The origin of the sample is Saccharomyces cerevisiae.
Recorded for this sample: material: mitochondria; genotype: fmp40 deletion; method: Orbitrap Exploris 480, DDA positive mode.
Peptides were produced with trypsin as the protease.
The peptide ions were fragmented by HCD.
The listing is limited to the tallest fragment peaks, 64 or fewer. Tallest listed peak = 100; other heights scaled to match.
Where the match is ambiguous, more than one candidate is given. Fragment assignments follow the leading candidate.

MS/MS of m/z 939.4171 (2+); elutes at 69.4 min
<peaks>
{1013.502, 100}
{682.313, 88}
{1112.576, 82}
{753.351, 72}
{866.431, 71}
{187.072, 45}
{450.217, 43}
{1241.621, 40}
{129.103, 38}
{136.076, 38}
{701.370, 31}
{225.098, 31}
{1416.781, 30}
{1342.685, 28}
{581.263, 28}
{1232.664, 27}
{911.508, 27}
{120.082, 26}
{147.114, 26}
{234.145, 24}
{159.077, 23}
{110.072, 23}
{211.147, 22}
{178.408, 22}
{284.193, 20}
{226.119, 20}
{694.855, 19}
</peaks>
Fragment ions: 147.11 (y1 +K) | 234.15 (y2 +S) | 450.22 (y4 +ES) | 581.26 (y5 +M) | 682.31 (y6 +T) | 753.35 (y7 +A) | 866.43 (y8 +L) | 1013.50 (y9 +F) | 1112.58 (y10 +V) | 1241.62 (y11 +E) | 187.07 (b2 +DA) | 129.10 (y1-H2O) | 159.08 (a2) | 120.08 (F immonium)
ID: DASDM[Oxidation]TEVFLATMESSK
Probability: 99%
Formula: C77H124N18O32S2
Precursor mass error: +6.7 ppm
Bonds covered: 11 of 16
Protein: Mitochondrial RNA-splicing protein MRS1 (MRS1, P07266)
Protein positions: 293-309
Protein's organism: Saccharomyces cerevisiae